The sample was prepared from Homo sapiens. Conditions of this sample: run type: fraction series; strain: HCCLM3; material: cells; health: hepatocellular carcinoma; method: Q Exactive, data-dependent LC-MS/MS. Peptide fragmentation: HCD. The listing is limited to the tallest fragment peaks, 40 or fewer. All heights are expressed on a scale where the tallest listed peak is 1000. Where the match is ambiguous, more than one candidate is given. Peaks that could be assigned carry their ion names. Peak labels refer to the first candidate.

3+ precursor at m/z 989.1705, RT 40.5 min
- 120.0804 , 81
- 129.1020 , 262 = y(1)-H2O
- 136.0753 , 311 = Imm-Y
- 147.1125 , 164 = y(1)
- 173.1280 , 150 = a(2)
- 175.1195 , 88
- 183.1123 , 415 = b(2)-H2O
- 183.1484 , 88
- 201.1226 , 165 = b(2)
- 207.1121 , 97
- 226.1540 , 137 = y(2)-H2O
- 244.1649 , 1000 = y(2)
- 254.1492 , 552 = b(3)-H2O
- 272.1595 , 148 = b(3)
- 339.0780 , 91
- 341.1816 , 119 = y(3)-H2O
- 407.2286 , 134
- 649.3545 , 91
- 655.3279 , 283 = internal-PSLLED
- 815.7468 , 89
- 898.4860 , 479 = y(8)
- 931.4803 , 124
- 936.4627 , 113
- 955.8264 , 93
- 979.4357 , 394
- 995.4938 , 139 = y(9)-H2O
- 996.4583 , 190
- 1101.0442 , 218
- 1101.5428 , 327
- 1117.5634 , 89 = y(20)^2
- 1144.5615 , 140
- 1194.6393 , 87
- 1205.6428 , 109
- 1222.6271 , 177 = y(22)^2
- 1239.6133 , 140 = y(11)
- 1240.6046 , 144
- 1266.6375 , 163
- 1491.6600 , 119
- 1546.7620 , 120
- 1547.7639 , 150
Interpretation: VTAYSPLGSPDRPWAKPEDPSLLEDPK (90%)
Elemental formula: C134H205N33O43 | Monoisotopic mass: 2964.4869 Da | Precursor neutral mass: 2964.490 Da | Residues the ladder does not order: V1-T2, Y4-S5, P6-L7, G8-K16, P17-D19, P20-D25